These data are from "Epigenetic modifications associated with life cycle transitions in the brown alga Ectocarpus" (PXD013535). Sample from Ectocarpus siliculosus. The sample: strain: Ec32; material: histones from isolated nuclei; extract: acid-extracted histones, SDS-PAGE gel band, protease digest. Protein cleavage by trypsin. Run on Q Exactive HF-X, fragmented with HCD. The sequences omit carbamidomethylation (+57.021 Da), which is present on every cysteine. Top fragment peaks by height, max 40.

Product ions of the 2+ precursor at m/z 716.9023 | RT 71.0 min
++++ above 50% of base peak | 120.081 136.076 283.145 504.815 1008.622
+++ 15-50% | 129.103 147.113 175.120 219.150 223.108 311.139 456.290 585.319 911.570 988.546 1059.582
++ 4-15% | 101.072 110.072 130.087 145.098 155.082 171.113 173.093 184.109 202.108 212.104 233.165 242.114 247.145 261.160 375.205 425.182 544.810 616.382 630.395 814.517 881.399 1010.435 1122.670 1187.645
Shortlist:
1) FYNPPAIQTIIR, probability 0.99
Modifications: none
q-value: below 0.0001
Protein match: phosphoglucomutase (alpha-D-glucose-1,6-bisphosphate-dependent) (Esi_0002_0317, D7FQE9)
Position in protein: 91-102
Observed mass: 1431.790 Da
Peak assignments: [(175.120, "y1"), (630.395, "y5"), (814.517, "y7"), (911.570, "y8"), (456.290, "y8++"), (1008.622, "y9"), (504.815, "y9++"), (1122.670, "y10"), (311.139, "b2"), (425.182, "b3"), (283.145, "a2"), (184.109, "int NP-CO"), (212.104, "int NP"), (101.072, "imm Q"), (120.081, "imm F"), (136.076, "imm Y")]
Apparently also in the isolation window: FVQAGSEVSALLGR [z=2] - b2 247.145, b3 375.205, y6 616.382, y10 988.546, y11 1059.582, y12 1187.645